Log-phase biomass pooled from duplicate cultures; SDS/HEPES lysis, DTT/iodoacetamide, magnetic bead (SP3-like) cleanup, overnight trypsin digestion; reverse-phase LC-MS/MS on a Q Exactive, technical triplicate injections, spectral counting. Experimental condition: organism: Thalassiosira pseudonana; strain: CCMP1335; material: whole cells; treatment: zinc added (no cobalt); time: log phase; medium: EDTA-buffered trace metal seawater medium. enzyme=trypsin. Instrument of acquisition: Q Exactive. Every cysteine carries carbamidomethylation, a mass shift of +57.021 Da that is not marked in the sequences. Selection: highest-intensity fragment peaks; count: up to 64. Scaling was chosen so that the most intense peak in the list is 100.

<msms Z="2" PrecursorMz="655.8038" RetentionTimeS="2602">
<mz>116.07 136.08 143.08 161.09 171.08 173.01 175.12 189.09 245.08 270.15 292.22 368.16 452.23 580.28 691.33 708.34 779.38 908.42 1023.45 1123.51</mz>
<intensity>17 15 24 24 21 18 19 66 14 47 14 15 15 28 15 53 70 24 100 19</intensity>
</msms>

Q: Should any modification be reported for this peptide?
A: The answer is no.

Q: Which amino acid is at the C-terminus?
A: Arginine, R.

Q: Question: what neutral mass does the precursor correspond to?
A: 1309.593 Da, i.e. (m/z − 1.00728) × 2.

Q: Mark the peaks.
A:
* 136.08 = immonium Y
* 161.09 = a2
* 171.08 = b2-H2O
* 175.12 = y1
* 189.09 = b2
* 245.08 = internal-DE
* 270.15 = b3-H2O
* 452.23 = y3
* 580.28 = y4
* 708.34 = y5
* 779.38 = y6
* 908.42 = y7
* 1023.45 = y8

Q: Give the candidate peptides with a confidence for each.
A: STVDEAQQNYR - near certain, 99%